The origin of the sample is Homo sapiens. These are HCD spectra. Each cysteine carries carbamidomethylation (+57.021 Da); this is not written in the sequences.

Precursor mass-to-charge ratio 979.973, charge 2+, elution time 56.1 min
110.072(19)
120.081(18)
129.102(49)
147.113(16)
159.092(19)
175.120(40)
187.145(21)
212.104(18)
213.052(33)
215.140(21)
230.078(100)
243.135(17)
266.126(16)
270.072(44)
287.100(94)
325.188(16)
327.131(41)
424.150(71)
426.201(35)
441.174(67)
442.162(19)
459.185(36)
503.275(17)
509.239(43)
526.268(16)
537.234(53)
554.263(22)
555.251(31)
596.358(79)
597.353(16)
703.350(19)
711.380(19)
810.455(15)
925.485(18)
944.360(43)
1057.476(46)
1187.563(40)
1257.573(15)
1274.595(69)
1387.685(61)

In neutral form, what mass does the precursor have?
Using (m/z − 1.00728) × 2, the mass is 1957.931 Da.

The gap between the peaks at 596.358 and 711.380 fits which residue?
Measured gap 115.022 versus residue mass 115.027: a match to aspartate (D).

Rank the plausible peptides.
- NDGATILSMMDVDHQIAK (near certain, 99%)

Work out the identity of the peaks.
230.08: b2, 287.10: b3, 596.36: y5, 1274.60: y11, 441.17: b5-H2O, 1387.69: y12, 129.10: y1-H2O, 270.07: b3-NH3, 1187.56: y10, 459.19: b5, 213.05: b2-NH3, 555.25: b6-NH3, 554.26: b6-H2O, 187.15: int. TI-CO, 215.14: int. TI, 442.16: b5-NH3, 110.07: imm(H), 711.38: y6, 925.49: y8, 147.11: y1, 266.13: int. HQ, 810.46: y7, 1257.57: y11-NH3

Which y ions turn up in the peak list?
y1, y5, y6, y7, y8, y10, y11 and y12.

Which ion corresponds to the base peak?
The m/z 230.078 peak is b2, meaning the first 2 residues (ND), charge 1+.